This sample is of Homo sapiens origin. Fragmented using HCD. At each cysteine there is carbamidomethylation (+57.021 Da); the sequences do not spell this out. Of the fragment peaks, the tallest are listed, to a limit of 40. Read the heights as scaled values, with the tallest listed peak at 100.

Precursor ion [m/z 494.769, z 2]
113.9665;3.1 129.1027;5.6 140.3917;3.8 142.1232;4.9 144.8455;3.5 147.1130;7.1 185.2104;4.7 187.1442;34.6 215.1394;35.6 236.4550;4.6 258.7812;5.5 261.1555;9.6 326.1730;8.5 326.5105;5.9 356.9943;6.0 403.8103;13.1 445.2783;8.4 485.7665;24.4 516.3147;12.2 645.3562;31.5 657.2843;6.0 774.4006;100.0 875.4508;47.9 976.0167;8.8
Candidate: LTEEAALNK - very strong, 99%
PTMs: none
Backbone bonds with an ion: 7 of 8
Organism: Homo sapiens
Neutral mass: 987.523 Da
Annotation: y1-18 at 129.1027, y1 at 147.1130, a2 at 187.1442, b2 at 215.1394, y2 at 261.1555, b3-18 at 326.1730, y4 at 445.2783, precursor-18^2 at 485.7665, y5 at 516.3147, y6 at 645.3562, y7 at 774.4006, y8 at 875.4508